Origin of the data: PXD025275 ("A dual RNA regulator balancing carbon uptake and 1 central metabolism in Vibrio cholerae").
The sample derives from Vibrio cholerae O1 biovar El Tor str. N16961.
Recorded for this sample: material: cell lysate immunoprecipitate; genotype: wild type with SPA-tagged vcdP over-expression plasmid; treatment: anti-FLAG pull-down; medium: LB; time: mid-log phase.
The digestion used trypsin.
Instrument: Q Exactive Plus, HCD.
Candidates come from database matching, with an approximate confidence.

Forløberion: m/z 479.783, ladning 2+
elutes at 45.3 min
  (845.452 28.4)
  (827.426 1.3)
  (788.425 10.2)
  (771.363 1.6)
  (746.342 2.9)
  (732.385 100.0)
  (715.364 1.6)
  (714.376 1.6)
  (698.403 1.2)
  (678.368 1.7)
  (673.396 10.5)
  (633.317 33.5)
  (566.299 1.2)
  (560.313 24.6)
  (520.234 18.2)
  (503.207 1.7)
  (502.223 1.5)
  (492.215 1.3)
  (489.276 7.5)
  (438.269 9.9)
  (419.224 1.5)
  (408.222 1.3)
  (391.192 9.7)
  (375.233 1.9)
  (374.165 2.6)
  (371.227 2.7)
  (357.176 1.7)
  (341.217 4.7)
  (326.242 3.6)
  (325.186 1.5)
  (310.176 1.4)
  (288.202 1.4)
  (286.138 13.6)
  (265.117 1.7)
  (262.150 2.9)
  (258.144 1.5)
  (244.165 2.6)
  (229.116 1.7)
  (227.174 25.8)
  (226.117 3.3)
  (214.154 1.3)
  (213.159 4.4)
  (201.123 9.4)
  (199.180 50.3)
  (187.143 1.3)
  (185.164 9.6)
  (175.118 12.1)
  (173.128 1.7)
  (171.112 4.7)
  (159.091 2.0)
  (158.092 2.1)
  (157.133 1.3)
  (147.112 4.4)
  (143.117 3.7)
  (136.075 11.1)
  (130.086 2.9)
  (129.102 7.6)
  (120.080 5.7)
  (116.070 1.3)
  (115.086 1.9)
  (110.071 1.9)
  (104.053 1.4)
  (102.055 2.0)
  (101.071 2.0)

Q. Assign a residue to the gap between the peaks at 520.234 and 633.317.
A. Between the peaks lies a gap of 113.083, matching leucine or isoleucine (L/I), for which the residue mass is 113.084.

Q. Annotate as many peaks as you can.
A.
102.055 Imm-E
158.092 y(1)-NH3
175.118 y(1)
185.164 internal IV-CO
199.180 a(2)
213.159 internal IV
227.174 b(2)
326.242 b(3)
374.165 y(3)-NH3
391.192 y(3)
502.223 y(4)-H2O
503.207 y(4)-NH3
520.234 y(4)
633.317 y(5)
714.376 y(6)-H2O
715.364 y(6)-NH3
732.385 y(6)

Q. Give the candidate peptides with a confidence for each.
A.
- IIVIESER (0.99)

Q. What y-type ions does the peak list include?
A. y1, y3, y4, y5 and y6.

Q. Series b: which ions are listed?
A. b2 and b3.